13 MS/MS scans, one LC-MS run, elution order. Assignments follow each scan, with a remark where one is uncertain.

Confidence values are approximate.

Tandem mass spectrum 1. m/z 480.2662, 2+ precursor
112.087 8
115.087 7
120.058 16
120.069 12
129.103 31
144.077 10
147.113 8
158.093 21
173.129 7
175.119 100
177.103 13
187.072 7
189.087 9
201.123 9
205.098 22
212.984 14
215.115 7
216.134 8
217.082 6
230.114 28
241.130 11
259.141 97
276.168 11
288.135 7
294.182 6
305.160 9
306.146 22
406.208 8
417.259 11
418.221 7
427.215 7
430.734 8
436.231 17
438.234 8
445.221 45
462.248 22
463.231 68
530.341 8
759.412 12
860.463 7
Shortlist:
1. VTNDIGGKR 98%
Calculated monoisotopic mass: 958.5196 Da | Bonds covered: 5 of 8 | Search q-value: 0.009 | Order not shown by the fragments: N3-D4, G6-K8
Peak identities: 112.087 (immonium R-NH3), 158.093 (y1-NH3), 173.129 (a2), 175.119 (y1), 201.123 (b2), 417.259 (y4), 430.734 (y8(2+)), 530.341 (y5), 759.412 (y7), 860.463 (y8)

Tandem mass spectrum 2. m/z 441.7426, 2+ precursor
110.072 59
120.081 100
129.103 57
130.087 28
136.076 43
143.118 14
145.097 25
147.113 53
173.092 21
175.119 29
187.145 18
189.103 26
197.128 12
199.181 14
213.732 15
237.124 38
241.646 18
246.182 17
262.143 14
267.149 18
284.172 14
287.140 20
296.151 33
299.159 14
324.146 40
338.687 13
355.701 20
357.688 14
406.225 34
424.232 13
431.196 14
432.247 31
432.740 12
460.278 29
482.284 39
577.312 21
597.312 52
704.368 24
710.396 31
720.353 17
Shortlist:
1. ATIDHLGR 99%
Calculated monoisotopic mass: 881.4719 Da | Bonds covered: 5 of 7 | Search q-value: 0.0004 | Order not shown by the fragments: H5-G7
Peak identities: 110.072 (immonium H), 145.097 (a2), 173.092 (b2), 175.119 (y1), 241.646 (y4(2+)), 299.159 (y5(2+)), 355.701 (y6(2+)), 406.225 (y7(2+)), 432.740 (precursor-H2O(2+)), 482.284 (y4), 597.312 (y5), 710.396 (y6)

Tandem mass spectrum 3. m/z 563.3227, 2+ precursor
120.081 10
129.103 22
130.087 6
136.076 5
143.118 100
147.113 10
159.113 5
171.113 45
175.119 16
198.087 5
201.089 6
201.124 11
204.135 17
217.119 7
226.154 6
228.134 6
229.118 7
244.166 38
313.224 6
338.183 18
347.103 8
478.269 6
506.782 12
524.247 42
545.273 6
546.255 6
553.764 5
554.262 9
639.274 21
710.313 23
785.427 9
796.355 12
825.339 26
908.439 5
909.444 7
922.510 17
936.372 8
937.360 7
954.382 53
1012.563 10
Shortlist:
1. LGGIVRPNDGK 99%
Calculated monoisotopic mass: 1124.6302 Da | Bonds covered: 6 of 10 | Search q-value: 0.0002 | Order not shown by the fragments: V5-D9
Peak identities: 129.103 (y1-H2O), 130.087 (y1-NH3), 143.118 (a2), 147.113 (y1), 171.113 (b2), 204.135 (y2), 228.134 (b3), 478.269 (y9(2+)), 506.782 (y10(2+)), 785.427 (y7), 922.510 (b9), 1012.563 (y10)

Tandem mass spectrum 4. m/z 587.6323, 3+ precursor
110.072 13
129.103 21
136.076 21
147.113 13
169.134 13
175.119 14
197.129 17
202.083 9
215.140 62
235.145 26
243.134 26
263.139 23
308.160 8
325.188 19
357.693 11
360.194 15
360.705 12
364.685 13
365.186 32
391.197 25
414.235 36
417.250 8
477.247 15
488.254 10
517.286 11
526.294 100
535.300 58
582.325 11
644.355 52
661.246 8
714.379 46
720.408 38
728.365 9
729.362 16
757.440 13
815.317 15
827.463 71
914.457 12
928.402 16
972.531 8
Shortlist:
1. KC(+57.02)PDC(+57.02)PGLLPLHEPK 90%
Calculated monoisotopic mass: 1759.8749 Da | Bonds covered: 5 of 14 | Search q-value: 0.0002 | Order not shown by the fragments: K1-C5, P6-G7, P10-P14
Peak identities: 110.072 (immonium H), 129.103 (y1-H2O), 147.113 (y1), 360.705 (y6(2+)), 417.250 (y7(2+)), 661.246 (b5), 720.408 (y6), 728.365 (y13-NH3(2+)), 815.317 (b7), 928.402 (b8)

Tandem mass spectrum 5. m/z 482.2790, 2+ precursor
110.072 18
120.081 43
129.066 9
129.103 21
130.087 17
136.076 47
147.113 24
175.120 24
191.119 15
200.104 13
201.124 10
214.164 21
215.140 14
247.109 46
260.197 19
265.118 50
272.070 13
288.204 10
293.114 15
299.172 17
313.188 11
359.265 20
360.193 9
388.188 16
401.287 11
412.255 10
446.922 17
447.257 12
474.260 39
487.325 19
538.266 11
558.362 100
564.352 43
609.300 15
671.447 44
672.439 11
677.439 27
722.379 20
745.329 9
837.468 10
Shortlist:
1. EYIAQVLK 99%
Calculated monoisotopic mass: 962.5437 Da | Bonds covered: 6 of 7 | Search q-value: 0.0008 | Order not shown by the fragments: E1-Y2
Peak identities: 129.103 (y1-H2O), 130.087 (y1-NH3), 136.076 (immonium Y), 147.113 (y1), 200.104 (internal AQ), 260.197 (y2), 265.118 (a2), 293.114 (b2), 299.172 (internal AQV), 313.188 (internal IAQ), 359.265 (y3), 388.188 (b3-H2O), 412.255 (internal IAQV), 487.325 (y4), 558.362 (y5), 671.447 (y6)

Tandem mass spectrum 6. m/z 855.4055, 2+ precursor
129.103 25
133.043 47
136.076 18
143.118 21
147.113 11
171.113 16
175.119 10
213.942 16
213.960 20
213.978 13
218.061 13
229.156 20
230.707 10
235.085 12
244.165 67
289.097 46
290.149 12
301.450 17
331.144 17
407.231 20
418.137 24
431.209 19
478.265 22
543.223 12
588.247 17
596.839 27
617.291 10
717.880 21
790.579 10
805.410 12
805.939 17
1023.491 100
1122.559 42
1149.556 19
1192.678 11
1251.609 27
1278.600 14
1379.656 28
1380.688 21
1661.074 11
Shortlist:
1. AVC(+57.02)GAEVGC(+57.02)TNIAYPK 99%
Calculated monoisotopic mass: 1708.7913 Da | Bonds covered: 9 of 15 | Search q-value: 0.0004 | Order not shown by the fragments: A1-V2, G4-A5, G8-I12
Peak identities: 129.103 (y1-H2O), 133.043 (immonium C(cam)), 136.076 (immonium Y), 143.118 (a2), 147.113 (y1), 171.113 (b2), 218.061 (internal C(+57.02)G), 244.165 (y2), 289.097 (internal C(+57.02)GA), 331.144 (b3), 407.231 (y3), 418.137 (internal C(+57.02)GAE), 478.265 (y4), 588.247 (b6), 1023.491 (y9), 1122.559 (y10), 1251.609 (y11), 1379.656 (y13)

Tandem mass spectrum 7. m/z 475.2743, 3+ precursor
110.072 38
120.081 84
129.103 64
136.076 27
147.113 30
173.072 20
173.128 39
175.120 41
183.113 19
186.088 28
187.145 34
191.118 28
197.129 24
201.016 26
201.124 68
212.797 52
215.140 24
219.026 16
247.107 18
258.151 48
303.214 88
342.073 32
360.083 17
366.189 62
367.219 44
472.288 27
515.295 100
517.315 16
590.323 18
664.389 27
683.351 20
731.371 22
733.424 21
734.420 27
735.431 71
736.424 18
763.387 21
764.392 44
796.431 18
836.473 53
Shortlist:
1. IPHSLTFLPDKR 90%
Calculated monoisotopic mass: 1422.7983 Da | Bonds covered: 4 of 11 | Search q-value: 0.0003 | Order not shown by the fragments: I1-F7, P9-D10
Peak identities: 110.072 (immonium H), 120.081 (immonium F), 175.120 (y1), 258.151 (y4(2+)), 303.214 (y2), 515.295 (y4), 683.351 (internal PHSLTF), 796.431 (b7)

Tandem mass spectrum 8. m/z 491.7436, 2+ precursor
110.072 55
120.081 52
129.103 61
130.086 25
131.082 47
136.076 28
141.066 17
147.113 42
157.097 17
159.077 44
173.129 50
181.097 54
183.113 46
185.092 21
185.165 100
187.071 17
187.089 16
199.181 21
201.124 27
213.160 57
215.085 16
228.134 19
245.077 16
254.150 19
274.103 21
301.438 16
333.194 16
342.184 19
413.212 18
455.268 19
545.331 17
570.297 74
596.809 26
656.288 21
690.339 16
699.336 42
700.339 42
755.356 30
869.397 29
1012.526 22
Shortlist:
1. INVC(+57.02)YWK 99%
Calculated monoisotopic mass: 981.4742 Da | Bonds covered: 5 of 6 | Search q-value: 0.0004 | Order not shown by the fragments: C4-Y5
Peak identities: 129.103 (y1-H2O), 130.086 (y1-NH3), 136.076 (immonium Y), 147.113 (y1), 228.134 (b2), 333.194 (y2), 656.288 (y4), 755.356 (y5), 869.397 (y6)

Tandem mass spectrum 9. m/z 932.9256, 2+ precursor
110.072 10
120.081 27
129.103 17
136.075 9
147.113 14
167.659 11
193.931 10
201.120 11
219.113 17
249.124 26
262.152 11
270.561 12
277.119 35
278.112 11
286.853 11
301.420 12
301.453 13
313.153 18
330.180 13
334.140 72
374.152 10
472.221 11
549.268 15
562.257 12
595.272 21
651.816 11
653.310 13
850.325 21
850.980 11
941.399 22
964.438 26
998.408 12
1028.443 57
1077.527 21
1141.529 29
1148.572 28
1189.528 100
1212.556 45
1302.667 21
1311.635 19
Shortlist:
1. EFVNYALSSM(+15.99)SAC(+57.02)IEK 90%
Calculated monoisotopic mass: 1863.8383 Da | Bonds covered: 7 of 15 | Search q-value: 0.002 | Order not shown by the fragments: E1-F2, V3-Y5, S9-A12, C13-E15
Peak identities: 120.081 (immonium F), 129.103 (y1-H2O), 136.075 (immonium Y), 147.113 (y1), 249.124 (a2), 277.119 (b2), 472.221 (b4-H2O), 549.268 (y4), 562.257 (y10-H2O(2+)), 941.399 (y8), 964.438 (y9-CH4SO), 1028.443 (y9), 1077.527 (y10-CH4SO), 1141.529 (y10), 1212.556 (y11)

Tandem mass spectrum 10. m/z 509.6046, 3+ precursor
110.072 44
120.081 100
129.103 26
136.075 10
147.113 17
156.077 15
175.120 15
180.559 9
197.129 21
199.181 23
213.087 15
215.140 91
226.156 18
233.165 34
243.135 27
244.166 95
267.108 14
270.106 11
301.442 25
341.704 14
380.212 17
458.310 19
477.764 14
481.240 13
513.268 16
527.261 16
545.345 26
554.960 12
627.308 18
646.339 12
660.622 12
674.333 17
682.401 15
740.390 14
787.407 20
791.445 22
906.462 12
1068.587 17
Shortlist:
1. FLEHFILNGPDPK 99%
Calculated monoisotopic mass: 1525.7929 Da | Bonds covered: 7 of 12 | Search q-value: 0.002 | Order not shown by the fragments: F1-H4, G9-D11
Peak identities: 110.072 (immonium H), 120.081 (immonium F), 129.103 (y1-H2O), 147.113 (y1), 213.087 (internal PD), 215.140 (internal LE-CO), 226.156 (y2-H2O), 233.165 (a2), 243.135 (internal LE), 244.166 (y2), 267.108 (internal EH), 513.268 (y5), 527.261 (b4), 627.308 (y6), 646.339 (a5), 674.333 (b5), 740.390 (y7), 787.407 (b6)

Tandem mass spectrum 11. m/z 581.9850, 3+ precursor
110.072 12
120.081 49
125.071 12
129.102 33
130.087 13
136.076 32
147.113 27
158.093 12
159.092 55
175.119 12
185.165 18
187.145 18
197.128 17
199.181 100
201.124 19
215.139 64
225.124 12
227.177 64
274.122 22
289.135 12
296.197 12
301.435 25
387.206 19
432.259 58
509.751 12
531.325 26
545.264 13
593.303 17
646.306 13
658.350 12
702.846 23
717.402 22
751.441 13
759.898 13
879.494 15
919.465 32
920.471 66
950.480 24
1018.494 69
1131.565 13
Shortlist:
1. LIILC(+57.02)LPEDKC(+57.02)EIK 90%
Calculated monoisotopic mass: 1742.9311 Da | Bonds covered: 6 of 13 | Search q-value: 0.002 | Order not shown by the fragments: P7-I13
Peak identities: 129.102 (y1-H2O), 130.087 (y1-NH3), 147.113 (y1), 199.181 (a2), 227.177 (b2), 387.206 (internal ILC(+57.02)), 509.751 (y8(2+)), 646.306 (y10(2+)), 702.846 (y11(2+)), 1018.494 (y8), 1131.565 (y9)
Probably co-isolated: ELSDWVGSLR (2+), giving 175.119 (y1), 432.259 (y4), 531.325 (y5), 717.402 (y6), 919.465 (y8)

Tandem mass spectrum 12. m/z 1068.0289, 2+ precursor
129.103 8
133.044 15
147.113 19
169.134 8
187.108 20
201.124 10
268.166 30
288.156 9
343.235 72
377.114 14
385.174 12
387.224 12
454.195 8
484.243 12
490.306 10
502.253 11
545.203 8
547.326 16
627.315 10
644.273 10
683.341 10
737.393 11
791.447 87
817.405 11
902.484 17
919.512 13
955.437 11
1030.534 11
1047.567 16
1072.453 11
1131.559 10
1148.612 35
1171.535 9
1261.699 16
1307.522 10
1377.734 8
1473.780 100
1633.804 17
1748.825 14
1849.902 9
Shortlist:
1. VSVTDC(+57.02)PDLTQQPFGFPVK 99%
Calculated monoisotopic mass: 2134.0405 Da | Bonds covered: 14 of 18 | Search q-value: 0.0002 | Order not shown by the fragments: V1-S2, P7-D8, P13-F14, P17-V18
Peak identities: 129.103 (y1-H2O), 133.044 (immonium C(cam)), 147.113 (y1), 187.108 (b2), 201.124 (internal VT), 268.166 (b3-H2O), 288.156 (internal SVT), 343.235 (y3), 377.114 (internal TDC(+57.02)), 387.224 (b4), 484.243 (b5-H2O), 490.306 (y4), 502.253 (b5), 547.326 (y5), 644.273 (b6-H2O), 683.341 (internal PDLTQQ), 737.393 (y13(2+)), 791.447 (y7), 817.405 (y14(2+)), 902.484 (y8-NH3), 919.512 (y8), 1030.534 (y9-NH3), 1047.567 (y9), 1148.612 (y10), 1261.699 (y11), 1473.780 (y13), 1633.804 (y14), 1748.825 (y15), 1849.902 (y16)

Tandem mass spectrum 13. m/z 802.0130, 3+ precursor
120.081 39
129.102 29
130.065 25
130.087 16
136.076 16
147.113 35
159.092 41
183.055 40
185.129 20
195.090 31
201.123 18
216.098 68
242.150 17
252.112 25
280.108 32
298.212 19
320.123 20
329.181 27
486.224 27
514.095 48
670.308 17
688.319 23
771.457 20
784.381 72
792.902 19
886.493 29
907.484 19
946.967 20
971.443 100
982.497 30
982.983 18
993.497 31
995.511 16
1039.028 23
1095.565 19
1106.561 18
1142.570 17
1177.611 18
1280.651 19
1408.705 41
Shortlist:
1. AC(+57.02)C(+57.02)WSPLDETNVPWC(+57.02)FFSK 60%
Peak identities: 120.081 (immonium F), 129.102 (y1-H2O), 130.087 (y1-NH3), 147.113 (y1), 159.092 (immonium W), 486.224 (y7(2+)), 670.308 (y5-H2O), 688.319 (y5), 971.443 (y7)

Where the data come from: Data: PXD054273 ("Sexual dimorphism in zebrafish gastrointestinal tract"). The sample analysed here came from Danio rerio. The sample: material: gastrointestinal tract. The sample was digested using trypsin. The fragmentation method was HCD, and the measurements were made on Q Exactive HF.